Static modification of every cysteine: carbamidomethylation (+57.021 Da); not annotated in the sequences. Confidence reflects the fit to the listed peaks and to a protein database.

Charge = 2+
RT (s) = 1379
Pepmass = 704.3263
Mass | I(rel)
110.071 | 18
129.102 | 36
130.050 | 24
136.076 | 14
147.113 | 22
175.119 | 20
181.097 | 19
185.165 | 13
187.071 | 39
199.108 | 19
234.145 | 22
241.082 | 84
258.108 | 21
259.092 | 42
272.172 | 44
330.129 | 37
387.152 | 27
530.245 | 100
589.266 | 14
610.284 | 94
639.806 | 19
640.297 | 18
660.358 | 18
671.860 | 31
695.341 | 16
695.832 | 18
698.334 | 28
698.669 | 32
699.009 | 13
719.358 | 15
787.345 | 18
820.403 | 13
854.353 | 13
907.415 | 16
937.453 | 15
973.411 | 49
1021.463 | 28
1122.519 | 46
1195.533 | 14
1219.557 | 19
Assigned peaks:
y1-H2O+	129.102
y1+	147.113
y2+	234.145
y11++	610.284
y6+	660.358
y8+	907.415
y9+	1021.463
y10+	1122.519
y11+	1219.557
Sequence: STPTNCSPDTLSK
Est. probability: 99%
Mods: only the fixed ones | Chemical formula: C56H94N16O24S | Theoretical neutral mass: 1406.6348 Da | Intensity explained: 26% | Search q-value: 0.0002 | Protein's organism: Mus musculus | Measured neutral mass: 1406.638 Da

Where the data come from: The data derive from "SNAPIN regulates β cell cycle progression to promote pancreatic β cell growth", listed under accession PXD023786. Source species: Mus musculus. Sample conditions: strain: Min6; material: pancreatic beta cell line cells; treatment: anti-Flag pull-down; extract: Flag immunoprecipitation eluate. Digestion protease: trypsin. These are HCD spectra acquired on Orbitrap Fusion Lumos.